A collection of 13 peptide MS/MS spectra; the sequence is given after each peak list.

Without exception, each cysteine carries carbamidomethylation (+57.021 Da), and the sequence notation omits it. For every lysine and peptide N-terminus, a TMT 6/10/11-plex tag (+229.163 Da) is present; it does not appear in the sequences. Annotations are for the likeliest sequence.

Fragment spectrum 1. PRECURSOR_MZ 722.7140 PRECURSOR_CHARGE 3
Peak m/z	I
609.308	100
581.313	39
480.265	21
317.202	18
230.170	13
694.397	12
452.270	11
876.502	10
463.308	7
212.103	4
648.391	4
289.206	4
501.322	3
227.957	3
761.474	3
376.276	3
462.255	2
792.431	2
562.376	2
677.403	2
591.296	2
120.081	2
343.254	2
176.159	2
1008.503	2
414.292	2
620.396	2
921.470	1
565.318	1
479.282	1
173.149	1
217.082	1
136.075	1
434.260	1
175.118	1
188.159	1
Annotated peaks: y1 +K = 376.276, y2 +S = 463.308, y3 +V = 562.376, y4 +D = 677.403, y5 +D = 792.431, y6 +E = 921.470, y7 +S = 1008.503, b1 +L = 343.254, b2 +A = 414.292, b3 +S = 501.322, b4 +F = 648.391, b5 +I = 761.474, b6 +D = 876.502, a4 = 620.396, F immonium = 120.081, intact tag = 230.170
Peptide: LASFIDPNASEDDVSK
Posterior probability: 0.90

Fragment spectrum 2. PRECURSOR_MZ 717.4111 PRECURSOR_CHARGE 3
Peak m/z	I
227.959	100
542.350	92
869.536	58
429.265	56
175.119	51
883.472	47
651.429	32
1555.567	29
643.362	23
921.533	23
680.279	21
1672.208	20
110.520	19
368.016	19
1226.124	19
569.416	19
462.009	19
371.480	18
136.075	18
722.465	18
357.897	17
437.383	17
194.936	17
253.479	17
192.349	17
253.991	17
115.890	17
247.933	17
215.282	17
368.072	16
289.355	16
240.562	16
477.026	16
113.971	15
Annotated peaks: y1 +R = 175.119, y5 = 651.429, y6 +A = 722.465, y7 +F = 869.536, b2 +AQ = 429.265, b3 +L = 542.350, b6 +PED = 883.472
Peptide: AQLPEDVDAIFAHIILR
Posterior probability: 0.90

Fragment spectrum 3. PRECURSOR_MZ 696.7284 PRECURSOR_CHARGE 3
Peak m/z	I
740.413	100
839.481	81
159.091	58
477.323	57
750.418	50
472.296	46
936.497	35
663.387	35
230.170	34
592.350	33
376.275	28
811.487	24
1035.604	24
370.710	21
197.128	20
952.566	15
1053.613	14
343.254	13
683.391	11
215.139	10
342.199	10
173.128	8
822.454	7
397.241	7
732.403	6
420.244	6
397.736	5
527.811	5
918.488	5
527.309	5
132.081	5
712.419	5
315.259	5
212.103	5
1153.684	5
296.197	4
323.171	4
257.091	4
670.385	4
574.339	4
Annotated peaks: y1 +K = 376.275, y2 +T = 477.323, y3 +D = 592.350, y4 +A = 663.387, y5 +S = 750.418, y6 +W = 936.497, b1 +I = 343.254, b2 +E = 472.296, b4 +PN = 683.391, b5 +G = 740.413, b6 +V = 839.481, b7 +I = 952.566, b8 +T = 1053.613, y3-H2O = 574.339, y5-H2O = 732.403, y6-H2O = 918.488, b6-NH3 = 822.454, b8-H2O = 1035.604, a1 = 315.259, a5 = 712.419, a6 = 811.487, internal-IT-H2O = 197.128, internal-PN = 212.103, internal-IT = 215.139, W immonium = 159.091, intact tag = 230.170
Peptide: IEPNGVITVWSADTK
Posterior probability: 0.99

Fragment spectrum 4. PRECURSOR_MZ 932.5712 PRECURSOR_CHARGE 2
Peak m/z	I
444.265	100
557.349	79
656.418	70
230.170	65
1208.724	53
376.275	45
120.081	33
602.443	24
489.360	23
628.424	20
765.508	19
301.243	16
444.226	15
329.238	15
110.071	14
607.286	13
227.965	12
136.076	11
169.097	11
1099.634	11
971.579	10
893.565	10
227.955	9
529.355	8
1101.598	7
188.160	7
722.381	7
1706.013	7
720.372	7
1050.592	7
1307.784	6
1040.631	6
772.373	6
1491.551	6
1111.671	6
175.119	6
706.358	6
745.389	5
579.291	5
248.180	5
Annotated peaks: y1 +K = 376.275, y2 +L = 489.360, y3 +L = 602.443, y4 +Y = 765.508, y5 +Q = 893.565, y6 +F = 1040.631, y7 +A = 1111.671, y8 +P = 1208.724, y9 +V = 1307.784, b1 +V = 329.238, b2 +D = 444.265, b3 +L = 557.349, b4 +V = 656.418, b7 +PAF = 971.579, b8 +Q = 1099.634, a1 = 301.243, a3 = 529.355, a4 = 628.424, internal-PA = 169.097, internal-PAFQ = 444.226, internal-PAFQY = 607.286, internal-PAFQYL = 720.372, F immonium = 120.081, Y immonium = 136.076, intact tag = 230.170
Peptide: VDLVPAFQYLLK
Posterior probability: 0.99

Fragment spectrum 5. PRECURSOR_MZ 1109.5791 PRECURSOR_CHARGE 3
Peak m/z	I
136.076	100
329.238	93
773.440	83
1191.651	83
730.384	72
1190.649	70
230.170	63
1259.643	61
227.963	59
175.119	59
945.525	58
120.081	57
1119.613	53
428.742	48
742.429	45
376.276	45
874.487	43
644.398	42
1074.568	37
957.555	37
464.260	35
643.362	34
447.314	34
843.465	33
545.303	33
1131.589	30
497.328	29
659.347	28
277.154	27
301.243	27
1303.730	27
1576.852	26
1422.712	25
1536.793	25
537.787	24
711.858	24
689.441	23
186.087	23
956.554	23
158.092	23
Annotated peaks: y1 +R = 175.119, y4 +EQL = 545.303, y5 +N = 659.347, y6 +A = 730.384, y7 +L = 843.465, y8 +L = 956.554, y9 +Y = 1119.613, y10 +A = 1190.649, y11 +I = 1303.730, b1 +V = 329.238, b3 +PA = 497.328, b4 +F = 644.398, b5 +E = 773.440, b6 +T = 874.487, b7 +A = 945.525, b8 +E = 1074.568, b9 +G = 1131.589, b10 +Q = 1259.643, b11 +Y = 1422.712, y1-NH3 = 158.092, y11-H2O 2+ = 643.362, a1 = 301.243, internal-GQ = 186.087, internal-YL = 277.154, F immonium = 120.081, Y immonium = 136.076, intact tag = 230.170, y10 M+1 = 1191.651
Peptide: VPAFETAEGQYLSESNAIAYLLANEQLR
Posterior probability: 0.99

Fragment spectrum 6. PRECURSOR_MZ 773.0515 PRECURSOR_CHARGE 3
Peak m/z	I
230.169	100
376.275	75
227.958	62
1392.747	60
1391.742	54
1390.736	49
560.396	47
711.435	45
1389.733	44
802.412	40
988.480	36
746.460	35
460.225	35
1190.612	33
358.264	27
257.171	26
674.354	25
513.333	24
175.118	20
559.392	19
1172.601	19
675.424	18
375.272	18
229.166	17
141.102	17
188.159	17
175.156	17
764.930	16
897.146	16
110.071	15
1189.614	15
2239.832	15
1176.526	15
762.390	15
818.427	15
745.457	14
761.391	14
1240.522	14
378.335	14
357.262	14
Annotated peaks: y1 +K = 376.275, y2 +H = 513.333, y2 2+ = 257.171, y4 +PT = 711.435, b4 = 674.354, b5 +S = 761.391, y1-H2O = 358.264, H immonium = 110.071, intact tag = 230.169
Peptide: EVDTSM(+15.99)DTDAPAQPTHK
Posterior probability: 0.90

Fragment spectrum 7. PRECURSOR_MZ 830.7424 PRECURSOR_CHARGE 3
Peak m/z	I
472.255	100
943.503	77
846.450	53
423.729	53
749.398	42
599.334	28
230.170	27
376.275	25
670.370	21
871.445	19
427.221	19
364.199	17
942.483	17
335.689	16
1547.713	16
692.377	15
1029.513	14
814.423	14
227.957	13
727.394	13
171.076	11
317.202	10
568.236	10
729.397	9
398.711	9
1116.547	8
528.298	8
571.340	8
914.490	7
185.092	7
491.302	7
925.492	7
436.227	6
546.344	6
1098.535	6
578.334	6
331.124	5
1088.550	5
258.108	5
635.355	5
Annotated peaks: y1 +K = 376.275, y2 +D = 491.302, y3 +S = 578.334, y4 +G = 635.355, y5 +G = 692.377, y6 +G = 749.398, y7 +P = 846.450, y7 2+ = 423.729, y8 +P = 943.503, y8 2+ = 472.255, b1 +S = 317.202, b4 +PGG = 528.298, b5 +A = 599.334, b6 +A = 670.370, b7 +G = 727.394, b8 +S = 814.423, b9 +G = 871.445, b10 +A = 942.483, b11 +S = 1029.513, b12 +S = 1116.547, b17 = 1547.713, y8-H2O = 925.492, b12-H2O = 1098.535, a5 = 571.340, a10 = 914.490, a12 = 1088.550, internal-SGAD = 331.124, intact tag = 230.170
Peptide: SPGGAAGSGASSTSGADPPGGGSDK
Posterior probability: 0.99

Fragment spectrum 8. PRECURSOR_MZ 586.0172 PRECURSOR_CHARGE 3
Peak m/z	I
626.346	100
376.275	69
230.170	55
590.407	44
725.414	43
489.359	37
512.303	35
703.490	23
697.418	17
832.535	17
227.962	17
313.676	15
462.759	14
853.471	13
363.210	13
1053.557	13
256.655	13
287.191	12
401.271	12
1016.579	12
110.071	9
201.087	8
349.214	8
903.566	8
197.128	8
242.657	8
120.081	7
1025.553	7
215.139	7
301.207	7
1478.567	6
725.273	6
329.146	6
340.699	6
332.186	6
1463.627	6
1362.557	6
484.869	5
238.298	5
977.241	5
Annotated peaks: y1 +K = 376.275, y2 +L = 489.359, y3 +T = 590.407, y4 +L = 703.490, y5 +E = 832.535, y6 +A = 903.566, b1 +G = 287.191, b3 +PQ = 512.303, b4 +N = 626.346, b5 +V = 725.414, b6 +Q = 853.471, b8 +AE = 1053.557, a5 = 697.418, a8 = 1025.553, internal-LT-H2O = 197.128, internal-AE = 201.087, internal-LT = 215.139, internal-QAE = 329.146, intact tag = 230.170
Peptide: GPQNVQAELTLK
Posterior probability: 0.99

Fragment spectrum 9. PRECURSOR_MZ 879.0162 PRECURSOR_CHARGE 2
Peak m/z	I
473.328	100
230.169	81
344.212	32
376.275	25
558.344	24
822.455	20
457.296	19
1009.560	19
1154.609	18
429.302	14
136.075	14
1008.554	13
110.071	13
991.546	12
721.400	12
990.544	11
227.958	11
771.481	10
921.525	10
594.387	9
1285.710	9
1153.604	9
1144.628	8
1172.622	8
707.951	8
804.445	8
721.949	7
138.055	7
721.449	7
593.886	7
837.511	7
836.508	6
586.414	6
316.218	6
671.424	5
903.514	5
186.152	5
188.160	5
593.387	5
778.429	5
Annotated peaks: y1 +K = 376.275, y2 +P = 473.328, y3 +I = 586.414, y5 +SY = 836.508, b1 +N = 344.212, b2 +L = 457.296, b3 +T = 558.344, b5 +YT = 822.455, b6 +V = 921.525, b7 +S = 1008.554, b5-H2O = 804.445, b6-H2O = 903.514, b7-H2O = 990.544, b8-H2O = 1153.604, a1 = 316.218, a2 = 429.302, Y immonium = 136.075, intact tag = 230.169, y5 M+1 = 837.511, b7-H2O M+1 = 991.546
Peptide: NLTYTVSYIPK
Posterior probability: 0.99

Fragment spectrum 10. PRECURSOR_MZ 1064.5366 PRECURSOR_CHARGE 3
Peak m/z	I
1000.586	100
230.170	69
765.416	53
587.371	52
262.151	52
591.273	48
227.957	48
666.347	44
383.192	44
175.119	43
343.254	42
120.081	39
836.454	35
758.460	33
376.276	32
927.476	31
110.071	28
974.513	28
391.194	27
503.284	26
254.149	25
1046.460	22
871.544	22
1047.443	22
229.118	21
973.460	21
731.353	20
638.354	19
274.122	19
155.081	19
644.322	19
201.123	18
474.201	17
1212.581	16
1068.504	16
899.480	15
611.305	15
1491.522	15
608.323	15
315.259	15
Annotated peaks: y1 +K = 376.276, y3 +PN = 587.371, y7 = 974.513, b4 = 644.322, b5 +S = 731.353, b7 +PV = 927.476, b10 +GNN = 1212.581, y6-H2O = 899.480, internal-PVG = 254.149, F immonium = 120.081, intact tag = 230.170
Peptide: GNENSPVGNNFSNLFANVLGSENPNK
Posterior probability: 0.90

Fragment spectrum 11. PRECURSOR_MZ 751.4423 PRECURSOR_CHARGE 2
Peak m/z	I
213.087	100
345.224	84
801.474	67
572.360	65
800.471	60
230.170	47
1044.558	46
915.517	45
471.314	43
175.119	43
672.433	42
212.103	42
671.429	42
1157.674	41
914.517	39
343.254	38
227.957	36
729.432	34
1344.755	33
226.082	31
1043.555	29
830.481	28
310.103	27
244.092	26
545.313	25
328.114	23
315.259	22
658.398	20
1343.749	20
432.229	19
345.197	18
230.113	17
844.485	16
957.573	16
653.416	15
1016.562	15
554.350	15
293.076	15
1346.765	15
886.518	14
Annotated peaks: y1 +R = 175.119, y3 +AV = 345.224, y8 = 844.485, y9 +L = 957.573, b1 +D = 345.197, b2 +S = 432.229, b3 +L = 545.313, b4 +L = 658.398, b5 +A = 729.432, b6 +T = 830.481, b9 +VLD = 1157.674, intact tag = 230.170
Peptide: DSLLATVLDAVR
Posterior probability: 0.99

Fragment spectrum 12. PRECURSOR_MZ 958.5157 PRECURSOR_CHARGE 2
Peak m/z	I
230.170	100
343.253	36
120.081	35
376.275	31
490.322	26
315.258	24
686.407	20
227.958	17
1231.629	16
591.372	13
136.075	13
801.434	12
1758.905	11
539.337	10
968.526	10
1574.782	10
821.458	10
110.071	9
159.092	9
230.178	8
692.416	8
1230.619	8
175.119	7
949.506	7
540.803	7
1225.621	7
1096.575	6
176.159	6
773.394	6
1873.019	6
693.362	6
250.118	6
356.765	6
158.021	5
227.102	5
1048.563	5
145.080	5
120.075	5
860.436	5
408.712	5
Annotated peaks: y1 +K = 376.275, y2 +Y = 539.337, y3 +F = 686.407, y4 +D = 801.434, b1 +L = 343.253, b2 +F = 490.322, b3 +T = 591.372, b4 +T = 692.416, b5 +E = 821.458, b6 +F = 968.526, b8 +FD = 1230.619, a1 = 315.258, prec-H2O 2+ = 949.506, F immonium = 120.081, Y immonium = 136.075, intact tag = 230.170
Peptide: LFTTEFFDFYK
Posterior probability: 0.99

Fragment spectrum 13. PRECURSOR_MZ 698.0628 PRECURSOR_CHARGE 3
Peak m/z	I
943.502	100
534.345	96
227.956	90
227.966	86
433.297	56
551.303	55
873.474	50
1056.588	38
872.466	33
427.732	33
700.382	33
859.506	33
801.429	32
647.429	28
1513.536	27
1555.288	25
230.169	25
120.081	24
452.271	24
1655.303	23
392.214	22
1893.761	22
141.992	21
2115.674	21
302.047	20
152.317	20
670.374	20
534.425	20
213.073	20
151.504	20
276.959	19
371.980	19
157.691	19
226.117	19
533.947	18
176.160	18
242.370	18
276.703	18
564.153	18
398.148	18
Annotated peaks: y2 +GK = 433.297, y3 +T = 534.345, y4 +L = 647.429, b4 = 700.382, b5 +T = 801.429, b6 +A = 872.466, b7 +A = 943.502, b8 +L = 1056.588, y6-CH4SO = 859.506, intact tag = 230.169
Peptide: NQIDTAALIEM(+15.99)LTGK
Posterior probability: 0.99

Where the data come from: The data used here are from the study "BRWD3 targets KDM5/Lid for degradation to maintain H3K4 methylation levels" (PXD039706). The specimen is from Drosophila melanogaster. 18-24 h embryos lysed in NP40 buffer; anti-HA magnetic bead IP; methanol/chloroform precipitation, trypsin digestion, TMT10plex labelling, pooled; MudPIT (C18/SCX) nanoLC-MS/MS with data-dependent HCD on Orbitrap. The sample: material: embryos; time: 18-24 h after egg laying; extract: anti-HA immunoprecipitation; mixed conditions: BRWD3-HA IP and Oregon-R control IP, 3 replicates each. Digestion enzyme: trypsin. The spectra come from Orbitrap Fusion, and fragmentation was by HCD.